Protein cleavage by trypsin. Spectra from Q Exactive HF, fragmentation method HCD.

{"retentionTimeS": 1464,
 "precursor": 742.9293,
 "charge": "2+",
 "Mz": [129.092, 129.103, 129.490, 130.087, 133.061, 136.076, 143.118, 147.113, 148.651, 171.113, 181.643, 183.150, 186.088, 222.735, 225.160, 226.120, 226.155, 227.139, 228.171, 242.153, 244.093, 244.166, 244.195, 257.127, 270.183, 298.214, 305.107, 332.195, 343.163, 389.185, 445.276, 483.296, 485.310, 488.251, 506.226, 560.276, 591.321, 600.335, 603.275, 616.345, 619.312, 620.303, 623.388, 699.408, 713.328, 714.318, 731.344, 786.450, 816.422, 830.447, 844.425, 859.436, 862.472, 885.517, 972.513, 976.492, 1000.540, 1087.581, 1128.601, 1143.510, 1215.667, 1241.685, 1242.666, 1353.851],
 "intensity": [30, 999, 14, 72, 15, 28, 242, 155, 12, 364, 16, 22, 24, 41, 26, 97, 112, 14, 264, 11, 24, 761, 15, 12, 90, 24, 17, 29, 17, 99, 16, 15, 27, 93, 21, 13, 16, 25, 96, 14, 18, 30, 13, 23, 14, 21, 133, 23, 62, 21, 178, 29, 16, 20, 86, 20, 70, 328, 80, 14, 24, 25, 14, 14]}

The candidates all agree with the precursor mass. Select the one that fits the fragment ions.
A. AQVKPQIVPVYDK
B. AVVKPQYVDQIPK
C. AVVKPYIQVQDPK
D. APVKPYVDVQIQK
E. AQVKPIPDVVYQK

B; AVVKPQYVDQIPK.

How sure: high
Labelled peaks: 147.113 y1, 244.166 y2, 485.310 y4, 600.335 y5, 699.408 y6, 862.472 y7, 1087.581 y9, 1215.667 y10, 171.113 b2, 270.183 b3, 623.388 b6, 786.450 b7, 885.517 b8, 1000.540 b9, 1128.601 b10, 1241.685 b11, 129.103 y1-H2O, 130.087 y1-NH3, 226.155 y2-H2O, 227.139 y2-NH3, 972.513 y8-H2O, 143.118 a2, 226.120 internal PQ, 228.171 internal VK, 244.093 internal DQ, 343.163 internal VDQ, 389.185 internal PQY, 488.251 internal PQYV, 506.226 internal QYVD, 603.275 internal PQYVD, 136.076 imm. Y